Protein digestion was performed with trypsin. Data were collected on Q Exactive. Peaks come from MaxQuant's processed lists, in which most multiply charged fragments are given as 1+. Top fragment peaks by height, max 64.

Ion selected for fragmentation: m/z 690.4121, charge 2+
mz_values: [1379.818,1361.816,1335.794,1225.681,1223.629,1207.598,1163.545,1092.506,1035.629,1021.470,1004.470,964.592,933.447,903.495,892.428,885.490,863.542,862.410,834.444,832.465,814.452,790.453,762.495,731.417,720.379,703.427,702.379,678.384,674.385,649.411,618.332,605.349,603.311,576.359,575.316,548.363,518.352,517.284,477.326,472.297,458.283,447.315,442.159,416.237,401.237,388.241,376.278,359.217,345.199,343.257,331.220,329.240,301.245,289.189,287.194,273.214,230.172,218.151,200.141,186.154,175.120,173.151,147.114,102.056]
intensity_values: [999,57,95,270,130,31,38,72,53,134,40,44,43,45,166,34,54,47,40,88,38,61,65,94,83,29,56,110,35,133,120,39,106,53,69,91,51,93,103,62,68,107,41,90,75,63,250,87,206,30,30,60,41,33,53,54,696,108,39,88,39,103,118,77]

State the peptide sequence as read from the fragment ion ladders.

The precursor, m/z 690.4121 with charge state 2+, has neutral mass 1378.810 Da.

Start at 19.018 (water plus a proton) and follow the y series from the C-terminus:
y1 376.278: +357.260 = K(+229.16)
y2 477.326: +101.048 = T
y3 548.363: +71.037 = A
y4 649.411: +101.048 = T
y5 762.495: +113.084 = L/I
y6 863.542: +101.047 = T
y7 964.592: +101.050 = T
y8 1035.629: +71.037 = A
Difference between MH+ and the last y ion: 344.19 = D with the terminal +229.16

b series, read from the N-terminus, starting from a proton (1.007):
b1 345.199: +344.192 = D with the terminal +229.16
b2 416.237: +71.038 = A
b3 517.284: +101.047 = T
b4 618.332: +101.048 = T
b5 731.417: +113.085 = L/I
b6 832.465: +101.048 = T
b7 903.495: +71.030 = A
Mass difference, last b ion to MH+ minus H2O: 458.31 = a gap that may be K(+229.16) + T (this step gives no order)

The matching sequence is [TMT6plex]-DATTLTATK[TMT6plex], which has a calculated mass of 1378.807 Da. Caveat: nothing in these steps tells L from I.

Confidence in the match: very strong
Ions assigned: 1379.818 [precursor], 230.172 [tag ion], 376.278 [y1], 345.199 [b1], 649.411 [y4], 618.332 [b4], 477.326 [y2], 731.417 [b5], 517.284 [b3], 548.363 [y3], 416.237 [b2], 832.465 [b6], 762.495 [y5], 388.241 [a2], 863.542 [y6], 1035.629 [y8], 903.495 [b7], 964.592 [y7], 814.452 [b6-H2O], 885.490 [b7-H2O], 703.427 [a5]